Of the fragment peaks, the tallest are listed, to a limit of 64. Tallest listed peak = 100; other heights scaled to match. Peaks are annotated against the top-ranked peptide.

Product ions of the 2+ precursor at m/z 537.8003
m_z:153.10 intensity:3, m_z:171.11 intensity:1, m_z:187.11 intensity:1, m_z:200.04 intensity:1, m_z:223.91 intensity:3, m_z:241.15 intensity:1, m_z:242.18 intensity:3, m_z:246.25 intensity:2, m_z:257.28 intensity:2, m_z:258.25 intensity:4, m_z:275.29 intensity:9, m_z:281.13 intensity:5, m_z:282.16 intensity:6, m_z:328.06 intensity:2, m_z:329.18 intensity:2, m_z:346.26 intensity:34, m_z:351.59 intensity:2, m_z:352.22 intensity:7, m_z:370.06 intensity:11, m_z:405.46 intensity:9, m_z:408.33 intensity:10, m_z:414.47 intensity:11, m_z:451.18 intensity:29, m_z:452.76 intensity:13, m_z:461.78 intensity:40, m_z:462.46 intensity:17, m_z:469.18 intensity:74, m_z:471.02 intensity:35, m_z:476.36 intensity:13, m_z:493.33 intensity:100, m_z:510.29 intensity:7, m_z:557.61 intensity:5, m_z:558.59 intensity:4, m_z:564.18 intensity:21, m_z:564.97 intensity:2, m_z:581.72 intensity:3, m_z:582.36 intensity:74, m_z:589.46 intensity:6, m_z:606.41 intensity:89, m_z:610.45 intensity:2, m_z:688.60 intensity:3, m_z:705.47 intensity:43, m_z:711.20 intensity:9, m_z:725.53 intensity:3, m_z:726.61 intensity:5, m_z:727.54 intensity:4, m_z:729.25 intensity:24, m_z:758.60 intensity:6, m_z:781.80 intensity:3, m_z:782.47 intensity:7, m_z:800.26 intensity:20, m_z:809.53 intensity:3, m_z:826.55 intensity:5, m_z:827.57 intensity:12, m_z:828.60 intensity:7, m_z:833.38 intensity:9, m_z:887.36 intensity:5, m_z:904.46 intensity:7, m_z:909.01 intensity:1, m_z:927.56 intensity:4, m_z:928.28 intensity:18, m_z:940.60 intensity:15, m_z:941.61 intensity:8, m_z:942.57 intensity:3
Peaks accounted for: 275.29 (y2 +QK), 346.26 (y3 +A), 493.33 (y4 +F), 606.41 (y5 +I), 705.47 (y6 +V), 833.38 (y7 +Q), 904.46 (y8 +A), 452.76 (y8++), 171.11 (b2 +(+42.01)-AG), 242.18 (b3 +A), 370.06 (b4 +Q), 469.18 (b5 +V), 582.36 (b6 +I), 729.25 (b7 +F), 800.26 (b8 +A), 928.28 (b9 +Q), 257.28 (y2-H2O), 258.25 (y2-NH3), 476.36 (y4-NH3), 589.46 (y5-NH3), 153.10 (b2-H2O), 352.22 (b4-H2O), 451.18 (b5-H2O), 564.18 (b6-H2O), 711.20 (b7-H2O), 782.47 (b8-H2O)
Peptide candidates: {"(+42.01)-AGAQVIFAQK": "80%", "none of these": "20%"}
Neutral mass: 1073.586 Da

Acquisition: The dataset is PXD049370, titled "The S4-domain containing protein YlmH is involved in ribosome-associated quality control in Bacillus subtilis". Sample species: Bacillus subtilis subsp. subtilis str. 168. Conditions of this sample: strain: 168; material: cells; medium: LB; extract: anti-FLAG affinity pull-down, in-gel tryptic digest. Digestion: trypsin. Instrument: Q Exactive Plus. The fragment scans are low resolution (about ±0.5 m/z).